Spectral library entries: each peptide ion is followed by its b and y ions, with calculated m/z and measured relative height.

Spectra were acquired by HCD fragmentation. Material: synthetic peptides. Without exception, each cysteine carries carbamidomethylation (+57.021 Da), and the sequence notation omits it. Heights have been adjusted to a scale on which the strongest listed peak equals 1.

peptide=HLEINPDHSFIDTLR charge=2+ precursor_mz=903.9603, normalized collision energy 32
251.150 <1.00> (b2)
380.193 <0.48> (b3)
389.251 <0.46> (y3)
600.804 <0.26> (y10^2+)
607.320 <0.29> (b5)
988.521 <0.69> (y8)
1200.601 <0.83> (y10)
1314.644 <0.53> (y11)
1556.770 <0.43> (y13)

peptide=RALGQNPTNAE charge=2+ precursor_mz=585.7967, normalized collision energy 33
148.060 <0.20> (y1)
219.098 <0.23> (y2)
228.146 <0.03> (b2)
263.658 <0.01> (b5^2+)
320.680 <0.07> (b6^2+)
333.140 <0.06> (y3)
341.230 <0.09> (b3)
369.206 <0.02> (b7^2+)
398.251 <0.05> (b4)
419.730 <0.05> (b8^2+)
434.188 <0.01> (y4)
476.752 <0.02> (b9^2+)
512.270 <0.26> (b10^2+)
526.310 <0.26> (b5)
531.241 <0.13> (y5)
640.353 <1.00> (b6)
645.284 <0.01> (y6)
737.405 <0.01> (b7)
838.453 <0.16> (b8)
952.496 <0.18> (b9)
1023.533 <0.03> (b10)

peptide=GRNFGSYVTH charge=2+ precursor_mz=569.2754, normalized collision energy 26
156.077 <1.00> (y1)
214.130 <0.02> (b2)
257.124 <0.62> (y2)
328.173 <0.02> (b3)
356.193 <0.05> (y3)
391.683 <0.02> (b7^2+)
441.217 <0.03> (b8^2+)
475.241 <0.01> (b4)
491.741 <0.09> (b9^2+)
519.256 <0.02> (y4)
532.263 <0.02> (b5)
540.765 <0.01> (y9^2+)
606.288 <0.02> (y5)
619.295 <0.05> (b6)
663.310 <0.03> (y6)
782.358 <0.18> (b7)
810.378 <0.02> (y7)
881.426 <0.55> (b8)
924.421 <0.03> (y8)
982.474 <0.70> (b9)

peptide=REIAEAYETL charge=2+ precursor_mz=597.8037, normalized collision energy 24
132.102 <0.10> (y1)
233.150 <0.49> (y2)
335.680 <0.03> (b6^2+)
362.192 <0.05> (y3)
399.235 <0.03> (b3)
417.211 <0.08> (b7^2+)
470.272 <0.03> (b4)
481.733 <0.14> (b8^2+)
525.255 <0.02> (y4)
532.256 <0.24> (b9^2+)
599.315 <0.12> (b5)
670.352 <0.34> (b6)
833.415 <0.41> (b7)
962.458 <1.00> (b8)
1063.505 <0.17> (b9)

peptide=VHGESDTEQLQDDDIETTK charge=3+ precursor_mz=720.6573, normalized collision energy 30
147.113 <0.12> (y1)
212.103 <0.04> (b4^2+)
237.135 <0.21> (b2)
248.160 <0.17> (y2)
294.156 <0.04> (b3)
349.208 <0.33> (y3)
363.656 <0.12> (b7^2+)
423.199 <0.11> (b4)
428.178 <0.22> (b8^2+)
478.251 <0.31> (y4)
492.207 <0.23> (b9^2+)
510.231 <0.09> (b5)
532.741 <0.07> (y9^2+)
548.749 <0.08> (b10^2+)
589.283 <0.07> (y10^2+)
591.335 <0.20> (y5)
625.258 <0.30> (b6)
706.362 <0.17> (y6)
726.305 <0.44> (b7)
785.319 <0.03> (b14^2+)
821.389 <0.27> (y7)
855.348 <0.53> (b8)
936.416 <1.00> (y8)
983.406 <0.89> (b9)
1064.474 <0.59> (y9)
1096.491 <0.17> (b10)
1177.558 <0.25> (y10)
1305.617 <0.03> (y11)

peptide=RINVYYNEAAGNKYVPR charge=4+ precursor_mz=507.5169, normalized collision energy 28
175.119 <0.03> (y1)
270.192 <0.01> (b2)
272.172 <0.15> (y2)
323.687 <0.02> (b5^2+)
331.703 <0.01> (y5^2+)
371.240 <0.05> (y3)
384.235 <0.24> (b3)
388.724 <0.01> (y6^2+)
405.219 <0.01> (b6^2+)
406.879 <0.01> (y11^3+)
417.235 <0.05> (y7^2+)
452.754 <0.16> (y8^2+)
462.240 <0.01> (b7^2+)
483.304 <1.00> (b4)
488.272 <0.55> (y9^2+)
515.588 <0.01> (y13^3+)
526.762 <0.03> (b8^2+)
534.303 <0.10> (y4)
552.793 <0.22> (y10^2+)
609.815 <0.61> (y11^2+)
646.367 <0.53> (b5)
662.398 <0.03> (y5)
683.331 <0.19> (b12^2+)
691.347 <0.66> (y12^2+)
772.878 <0.08> (y13^2+)
776.441 <0.02> (y6)
809.430 <0.08> (b6)
833.463 <0.08> (y7)
904.500 <0.07> (y8)
923.473 <0.04> (b7)
975.537 <0.04> (y9)
1104.580 <0.02> (y10)

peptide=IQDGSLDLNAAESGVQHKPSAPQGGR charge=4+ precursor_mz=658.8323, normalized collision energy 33
175.119 <0.16> (y1)
242.150 <0.28> (b2)
357.177 <0.08> (b3)
385.201 <0.04> (y8^2+)
414.198 <0.05> (b4)
449.249 <0.06> (y9^2+)
501.230 <0.06> (b5)
514.273 <0.18> (y5)
517.778 <0.06> (y10^2+)
535.941 <0.05> (y16^3+)
597.635 <0.05> (y18^3+)
654.329 <0.05> (b19^3+)
672.342 <0.09> (y7)
703.368 <0.51> (y14^2+)
729.341 <0.29> (b7)
759.384 <0.14> (y23^3+)
767.890 <0.60> (y15^2+)
769.395 <1.00> (y8)
803.408 <0.69> (y16^2+)
838.927 <0.40> (y17^2+)
840.413 <0.09> (y25^3+)
842.425 <0.17> (b8)
895.948 <0.45> (y18^2+)
897.490 <0.22> (y9)
952.490 <0.09> (y19^2+)
956.468 <0.07> (b9)
1010.004 <0.17> (y20^2+)
1034.549 <0.10> (y10)

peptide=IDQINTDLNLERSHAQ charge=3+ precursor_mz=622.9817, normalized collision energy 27
147.076 <0.10> (y1)
218.114 <0.09> (y2)
229.118 <0.30> (b2)
299.656 <0.01> (y5^2+)
355.172 <0.03> (y3)
357.177 <0.58> (b3)
364.178 <0.01> (y6^2+)
420.720 <0.02> (y7^2+)
442.204 <0.03> (y4)
470.261 <0.06> (b4)
477.741 <0.04> (y8^2+)
534.283 <0.14> (y9^2+)
584.304 <0.01> (b5)
591.797 <0.14> (y10^2+)
598.306 <0.05> (y5)
642.321 <0.25> (y11^2+)
685.352 <0.01> (b6)
699.342 <1.00> (y12^2+)
727.348 <0.07> (y6)
755.884 <0.62> (y13^2+)
756.886 <0.09> (b13^2+)
800.378 <0.01> (b7)
819.913 <0.34> (y14^2+)
825.416 <0.02> (b14^2+)
840.432 <0.05> (y7)
860.934 <0.03> (b15^2+)
877.427 <0.61> (y15^2+)
913.463 <0.01> (b8)
954.475 <0.06> (y8)
1027.505 <0.01> (b9)
1067.559 <0.04> (y9)
1182.586 <0.03> (y10)
1283.634 <0.02> (y11)
1397.677 <0.03> (y12)
1510.761 <0.01> (y13)

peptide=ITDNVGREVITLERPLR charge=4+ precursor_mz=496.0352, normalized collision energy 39
175.119 <0.15> (y1)
193.132 <0.01> (y3^2+)
215.139 <0.06> (b2)
271.182 <0.09> (y4^2+)
288.203 <0.01> (y2)
335.703 <0.01> (y5^2+)
385.256 <0.09> (y3)
392.245 <0.02> (y6^2+)
442.769 <0.03> (y7^2+)
461.281 <0.01> (y11^3+)
480.288 <0.05> (y12^3+)
492.759 <0.01> (b9^2+)
499.311 <0.04> (y8^2+)
513.311 <0.05> (y13^3+)
541.357 <0.01> (y4)
543.277 <0.01> (b5)
548.846 <0.06> (y9^2+)
551.325 <0.45> (y14^3+)
589.667 <0.42> (y15^3+)
603.007 <0.01> (b16^3+)
613.367 <0.08> (y10^2+)
623.350 <1.00> (y16^3+)
656.367 <0.01> (b12^2+)
670.399 <0.01> (y5)
691.417 <0.01> (y11^2+)
719.928 <0.01> (y12^2+)
826.484 <0.01> (y14^2+)
847.465 <0.03> (b15^2+)
984.511 <0.03> (b9)
1198.643 <0.01> (b11)

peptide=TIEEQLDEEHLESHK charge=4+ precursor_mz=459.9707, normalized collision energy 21
147.113 <0.01> (y1)
215.139 <0.08> (b2)
344.182 <0.04> (b3)
371.204 <0.01> (y3)
375.172 <0.04> (y9^3+)
375.698 <0.02> (y6^2+)
412.867 <0.04> (y10^3+)
440.220 <0.05> (y7^2+)
455.553 <0.01> (y11^3+)
473.224 <0.07> (b4)
504.741 <0.16> (y8^2+)
541.581 <0.01> (y13^3+)
562.254 <1.00> (y9^2+)
579.276 <0.01> (y14^3+)
601.283 <0.17> (b5)
613.330 <0.01> (y5)
618.796 <0.28> (y10^2+)
682.826 <0.01> (y11^2+)
714.367 <0.01> (b6)
747.347 <0.01> (y12^2+)
750.389 <0.01> (y6)
829.394 <0.01> (b7)